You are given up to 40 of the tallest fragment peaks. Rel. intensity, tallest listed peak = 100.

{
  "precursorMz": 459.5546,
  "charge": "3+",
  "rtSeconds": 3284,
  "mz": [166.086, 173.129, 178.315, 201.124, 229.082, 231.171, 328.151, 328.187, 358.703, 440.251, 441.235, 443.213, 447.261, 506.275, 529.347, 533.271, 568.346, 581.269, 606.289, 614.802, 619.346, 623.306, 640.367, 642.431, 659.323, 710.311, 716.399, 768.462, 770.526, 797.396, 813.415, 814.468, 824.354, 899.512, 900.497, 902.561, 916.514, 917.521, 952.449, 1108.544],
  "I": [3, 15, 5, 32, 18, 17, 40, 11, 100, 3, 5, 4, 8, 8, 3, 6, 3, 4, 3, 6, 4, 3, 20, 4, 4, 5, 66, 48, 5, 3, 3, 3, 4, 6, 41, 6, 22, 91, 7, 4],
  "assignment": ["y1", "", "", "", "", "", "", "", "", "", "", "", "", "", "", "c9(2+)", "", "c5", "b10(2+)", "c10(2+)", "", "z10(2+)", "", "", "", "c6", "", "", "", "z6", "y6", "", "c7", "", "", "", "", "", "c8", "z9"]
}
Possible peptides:
1) DHDPVENKIYF, 90%
Mods: none; Elemental formula: C63H89N15O20; Error: +0.8 ppm; Matched intensity: 8%; Observed mass: 1375.642 Da; Order taken from the database: D3-V5

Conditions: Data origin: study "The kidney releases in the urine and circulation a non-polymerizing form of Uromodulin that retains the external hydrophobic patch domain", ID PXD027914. Sampled organism(s): Homo sapiens. Sample details: method: Orbitrap Fusion Lumos, chymotrypsin digest, EThcD. Digestion was done with chymotrypsin. Precursor fragmentation: EThcD.